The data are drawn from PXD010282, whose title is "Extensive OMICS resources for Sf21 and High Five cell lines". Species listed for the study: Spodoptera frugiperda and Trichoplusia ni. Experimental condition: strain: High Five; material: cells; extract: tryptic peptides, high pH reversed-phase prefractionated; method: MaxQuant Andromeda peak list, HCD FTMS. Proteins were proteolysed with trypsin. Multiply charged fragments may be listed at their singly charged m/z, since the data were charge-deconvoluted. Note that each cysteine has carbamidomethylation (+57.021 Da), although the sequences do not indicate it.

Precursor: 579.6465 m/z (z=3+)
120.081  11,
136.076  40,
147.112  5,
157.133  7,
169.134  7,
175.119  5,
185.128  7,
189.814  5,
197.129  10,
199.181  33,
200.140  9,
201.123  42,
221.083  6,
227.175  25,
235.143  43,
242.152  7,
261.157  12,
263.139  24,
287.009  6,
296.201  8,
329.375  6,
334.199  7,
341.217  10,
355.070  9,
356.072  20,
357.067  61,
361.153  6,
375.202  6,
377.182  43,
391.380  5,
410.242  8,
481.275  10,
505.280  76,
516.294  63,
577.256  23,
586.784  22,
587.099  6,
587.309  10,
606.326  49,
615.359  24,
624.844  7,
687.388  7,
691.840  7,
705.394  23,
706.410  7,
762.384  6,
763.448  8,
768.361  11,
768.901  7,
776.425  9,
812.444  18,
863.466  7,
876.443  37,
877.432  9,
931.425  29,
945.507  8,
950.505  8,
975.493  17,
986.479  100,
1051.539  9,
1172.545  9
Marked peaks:
imm F 120.081
imm Y 136.076
y1 147.112
a2 235.143
y3 261.157
b2 263.139
b3 377.182
y5 505.280
b5 587.309
y6 606.326
y7-H2O 687.388
y7 705.394
y8 776.425
y9 863.466
y10 950.505
y11 1051.539
Best candidate: YVNIPVTSSAVTPFGGK, confident, 99%
Modified residues: none
Calculated mass: 1735.9145 Da
Bond coverage: 12 of 16
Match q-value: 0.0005
From protein: Androgen-induced gene 1 protein-like (LOC113492858, A0A7E5VDI4)
Taxon: Trichoplusia ni
Order taken from the database: Y1-V2, I4-P5, P13-F14